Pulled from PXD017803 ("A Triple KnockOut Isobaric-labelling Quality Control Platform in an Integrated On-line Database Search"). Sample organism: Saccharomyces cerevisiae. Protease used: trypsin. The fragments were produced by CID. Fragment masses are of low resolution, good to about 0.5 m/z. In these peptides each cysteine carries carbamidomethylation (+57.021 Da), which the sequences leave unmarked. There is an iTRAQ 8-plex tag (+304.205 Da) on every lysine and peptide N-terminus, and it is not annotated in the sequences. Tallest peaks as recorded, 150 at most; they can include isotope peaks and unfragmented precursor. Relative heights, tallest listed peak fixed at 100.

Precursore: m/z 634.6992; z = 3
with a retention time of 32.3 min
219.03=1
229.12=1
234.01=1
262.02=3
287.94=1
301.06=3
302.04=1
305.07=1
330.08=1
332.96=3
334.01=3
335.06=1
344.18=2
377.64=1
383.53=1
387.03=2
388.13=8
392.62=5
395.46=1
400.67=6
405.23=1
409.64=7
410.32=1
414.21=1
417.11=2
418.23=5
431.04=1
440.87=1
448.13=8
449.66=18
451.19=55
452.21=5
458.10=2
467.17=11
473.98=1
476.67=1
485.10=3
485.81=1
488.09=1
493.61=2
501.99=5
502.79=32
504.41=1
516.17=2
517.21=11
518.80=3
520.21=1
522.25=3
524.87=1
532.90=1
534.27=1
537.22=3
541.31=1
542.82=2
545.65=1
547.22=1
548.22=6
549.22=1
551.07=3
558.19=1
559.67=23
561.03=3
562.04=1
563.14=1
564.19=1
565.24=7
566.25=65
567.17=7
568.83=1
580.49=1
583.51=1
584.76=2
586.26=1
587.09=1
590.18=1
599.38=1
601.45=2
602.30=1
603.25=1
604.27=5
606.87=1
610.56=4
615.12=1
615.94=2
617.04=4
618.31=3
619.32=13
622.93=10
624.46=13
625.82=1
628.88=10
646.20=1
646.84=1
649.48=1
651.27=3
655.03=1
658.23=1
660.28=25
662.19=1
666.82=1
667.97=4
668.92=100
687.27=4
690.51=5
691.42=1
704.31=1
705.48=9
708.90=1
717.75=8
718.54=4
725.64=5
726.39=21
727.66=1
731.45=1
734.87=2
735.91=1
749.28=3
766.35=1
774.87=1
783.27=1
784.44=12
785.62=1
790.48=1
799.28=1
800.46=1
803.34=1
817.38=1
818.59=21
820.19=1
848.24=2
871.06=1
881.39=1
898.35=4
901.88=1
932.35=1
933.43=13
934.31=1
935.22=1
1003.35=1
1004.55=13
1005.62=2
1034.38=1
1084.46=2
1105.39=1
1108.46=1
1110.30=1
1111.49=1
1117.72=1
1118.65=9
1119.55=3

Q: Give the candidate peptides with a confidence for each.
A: LVSTIDANFADK
Match confidence: 0.99

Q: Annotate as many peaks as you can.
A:
m/z 668.92: b10 2+
m/z 566.25: y2
m/z 451.19: y1
m/z 502.79: b7 2+
m/z 660.28: b10-H2O 2+ or b10-NH3 2+
m/z 559.67: b8 2+
m/z 726.39: b11 2+
m/z 818.59: b5
m/z 449.66: y5 2+
m/z 624.46: b9-H2O 2+
m/z 933.43: b6
m/z 619.32: y3-H2O
m/z 1004.55: b7
m/z 784.44: y4
m/z 517.21: b2
m/z 467.17: b6 2+
m/z 628.88: precursor-H2O 3+
m/z 705.48: b4
m/z 1118.65: b8
m/z 717.75: b11-H2O 2+ or b11-NH3 2+
m/z 567.17: y2 13C
m/z 548.22: y2-H2O
m/z 418.23: b1
m/z 452.21: y1 13C
m/z 604.27: b3
m/z 898.35: y5
m/z 1119.55: b8 13C
m/z 542.82: y7 2+
m/z 1005.62: b7 13C
m/z 934.31: b6 13C
m/z 785.62: y4 13C
m/z 549.22: y2-H2O 13C

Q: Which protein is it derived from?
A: Large ribosomal subunit protein eL8A (RPL8A, P17076), residues 214 to 225 (shared; other genes: 1).